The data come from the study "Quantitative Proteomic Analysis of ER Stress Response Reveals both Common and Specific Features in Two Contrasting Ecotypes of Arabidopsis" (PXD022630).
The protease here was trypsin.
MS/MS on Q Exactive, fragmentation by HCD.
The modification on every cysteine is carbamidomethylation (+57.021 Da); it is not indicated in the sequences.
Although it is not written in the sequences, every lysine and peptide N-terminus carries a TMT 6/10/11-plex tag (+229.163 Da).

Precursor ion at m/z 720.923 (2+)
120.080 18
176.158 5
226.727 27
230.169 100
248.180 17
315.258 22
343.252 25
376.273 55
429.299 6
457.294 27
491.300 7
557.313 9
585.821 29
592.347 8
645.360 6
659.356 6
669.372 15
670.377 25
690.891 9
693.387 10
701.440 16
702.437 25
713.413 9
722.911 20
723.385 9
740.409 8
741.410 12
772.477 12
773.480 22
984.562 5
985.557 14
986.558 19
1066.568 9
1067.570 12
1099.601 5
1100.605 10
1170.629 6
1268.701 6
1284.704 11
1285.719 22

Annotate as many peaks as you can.
376.273 is y1, 491.300 is y2, 701.440 is y4, 772.477 is y5, 343.252 is b1, 457.294 is b2, 669.372 is b4, 740.409 is b5, 723.385 is b5-NH3, 315.258 is a1, 429.299 is a2, 230.169 is whole tag

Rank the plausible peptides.
  INPDAPLDK - 99%

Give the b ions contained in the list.
b1, b2, b4 and b5.

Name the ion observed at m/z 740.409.
The peak at m/z 740.409 is assigned to b5, which represents the first 5 residues (INPDA), charge 1+.

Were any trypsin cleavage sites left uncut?
No, none.